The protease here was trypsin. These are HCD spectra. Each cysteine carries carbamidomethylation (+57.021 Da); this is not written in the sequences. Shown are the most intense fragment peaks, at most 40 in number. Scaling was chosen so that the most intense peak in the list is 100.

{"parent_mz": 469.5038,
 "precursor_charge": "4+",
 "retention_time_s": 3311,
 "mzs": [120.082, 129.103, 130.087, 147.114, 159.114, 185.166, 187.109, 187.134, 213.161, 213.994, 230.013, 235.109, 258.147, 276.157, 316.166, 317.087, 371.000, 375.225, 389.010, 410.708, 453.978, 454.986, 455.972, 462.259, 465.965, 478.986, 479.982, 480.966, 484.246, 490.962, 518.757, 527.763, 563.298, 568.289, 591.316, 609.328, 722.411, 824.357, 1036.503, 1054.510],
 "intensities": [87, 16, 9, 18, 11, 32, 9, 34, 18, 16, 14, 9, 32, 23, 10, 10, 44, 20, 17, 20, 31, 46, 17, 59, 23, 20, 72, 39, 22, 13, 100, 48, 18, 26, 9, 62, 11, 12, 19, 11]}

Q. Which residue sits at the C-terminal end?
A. Lysine (K).

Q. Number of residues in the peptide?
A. 16 residues in total.

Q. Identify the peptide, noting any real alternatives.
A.
1) VIAHFHDFSVLFSVEK (0.99)

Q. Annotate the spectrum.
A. imm F 120.08, y1-H2O 129.10, y1-NH3 130.09, y1 147.11, int SV-CO 159.11, a2 185.17, int SV 187.11, b2 213.16, int FS 235.11, y2-H2O 258.15, y2 276.16, y3 375.23, b7++ 410.71, y4 462.26, b8++ 484.25, b9-H2O++ 518.76, b9++ 527.76, b10-H2O++ 568.29, y5-H2O 591.32, y5 609.33, y6 722.41, b9-H2O 1036.50, b9 1054.51

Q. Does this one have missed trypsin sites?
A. There are none.

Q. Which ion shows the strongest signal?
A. Ion: b9-H2O++. m/z: 518.757. Corresponds to the first 9 residues (VIAHFHDFS), charge 2+ after loss of water.

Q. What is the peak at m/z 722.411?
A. m/z 722.411: y6, the last 6 residues (LFSVEK), charge 1+.

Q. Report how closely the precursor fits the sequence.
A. Computed m/z 469.5004, giving +7.1 ppm error.